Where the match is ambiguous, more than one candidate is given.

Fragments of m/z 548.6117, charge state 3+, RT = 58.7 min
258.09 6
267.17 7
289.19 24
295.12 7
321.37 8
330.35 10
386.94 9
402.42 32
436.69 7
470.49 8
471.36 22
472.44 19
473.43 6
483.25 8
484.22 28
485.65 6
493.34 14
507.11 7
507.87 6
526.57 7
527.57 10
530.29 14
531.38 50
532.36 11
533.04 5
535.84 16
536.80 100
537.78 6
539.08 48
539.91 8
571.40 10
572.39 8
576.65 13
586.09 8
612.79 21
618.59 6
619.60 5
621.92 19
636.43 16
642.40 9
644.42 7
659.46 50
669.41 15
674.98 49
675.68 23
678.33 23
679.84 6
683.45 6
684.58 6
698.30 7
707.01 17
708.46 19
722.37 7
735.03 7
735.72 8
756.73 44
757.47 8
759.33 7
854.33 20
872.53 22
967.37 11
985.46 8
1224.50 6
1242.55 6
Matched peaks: 659.46 -> y5, 531.38 -> y4, 402.42 -> y3, 484.22 -> b5-NH3 or b9-H2O^2, 289.19 -> y2, 678.33 -> b12^2, 872.53 -> b8, 612.79 -> b11-H2O^2, 621.92 -> b11^2, 708.46 -> y12^2, 636.43 -> y10^2, 669.41 -> b12-H2O^2, 493.34 -> b9^2, 532.36 -> y4 M+1, 330.35 -> y5^2, 642.40 -> y5-NH3, 386.94 -> y6^2, 483.25 -> b5-H2O, 985.46 -> b9, 759.33 -> b7, 1242.55 -> b11, 679.84 -> y11^2
Likeliest peptide: EVGSQEELLQELNR (0.99)
Calculated monoisotopic mass: 1642.8162 Da
Explained intensity: 41%
Organism: Bacteroides thetaiotaomicron
Measured neutral mass: 1642.813 Da
Stretches of unproven order: E1-V2, Q5-E7, N13-R14

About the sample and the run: Species: Bacteroides thetaiotaomicron. Recorded for this sample: strain: 3731. The enzyme used for digestion was trypsin. The instrument in this experiment was LTQ Orbitrap Classic; ions were fragmented by CID. Fragment masses are of low resolution, good to about 0.5 m/z.